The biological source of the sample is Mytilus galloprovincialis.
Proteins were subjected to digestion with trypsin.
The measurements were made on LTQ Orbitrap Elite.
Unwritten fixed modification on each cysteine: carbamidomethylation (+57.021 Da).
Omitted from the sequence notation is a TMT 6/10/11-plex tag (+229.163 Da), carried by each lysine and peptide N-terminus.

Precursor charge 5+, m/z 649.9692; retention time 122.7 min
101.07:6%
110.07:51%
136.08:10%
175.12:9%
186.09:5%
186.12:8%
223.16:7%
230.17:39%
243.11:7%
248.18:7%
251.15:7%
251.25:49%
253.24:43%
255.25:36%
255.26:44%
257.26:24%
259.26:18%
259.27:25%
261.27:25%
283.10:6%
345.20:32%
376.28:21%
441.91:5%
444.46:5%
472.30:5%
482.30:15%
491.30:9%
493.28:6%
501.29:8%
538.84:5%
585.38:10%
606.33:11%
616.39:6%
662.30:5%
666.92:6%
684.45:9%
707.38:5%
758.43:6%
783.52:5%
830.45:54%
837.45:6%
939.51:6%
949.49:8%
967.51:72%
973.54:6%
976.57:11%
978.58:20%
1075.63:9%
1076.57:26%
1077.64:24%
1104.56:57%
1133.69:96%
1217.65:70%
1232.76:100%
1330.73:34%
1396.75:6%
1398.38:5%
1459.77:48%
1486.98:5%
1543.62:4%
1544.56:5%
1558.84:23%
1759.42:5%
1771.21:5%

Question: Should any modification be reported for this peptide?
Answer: Yes, record deamidation on N1.

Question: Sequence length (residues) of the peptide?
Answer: Peptide length = 24 residues.

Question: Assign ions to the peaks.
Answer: y7 at 1232.76, y6 at 1133.69, b7 at 967.51, b9 at 1217.65, b8 at 1104.56, b6 at 830.45, imm(H) at 110.07, b11 at 1459.77, whole tag at 230.17, b10 at 1330.73, b1 at 345.20, b19-H2O^2+ at 1076.57, b12 at 1558.84, y1 at 376.28, y4^2+ at 482.30, y3 at 606.33, y2 at 491.30, b7-H2O at 949.49, b3 at 501.29, int. HL at 251.15, int. QN at 243.11, int. HL-CO at 223.16, a7 at 939.51, imm(Q) at 101.07, int. HLIE at 493.28, int. GQ at 186.09, y5^2+ at 538.84

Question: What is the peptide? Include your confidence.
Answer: N(+0.98)GVLTDHHLIEVGGQNVVGLKDDK
Confidence: 99%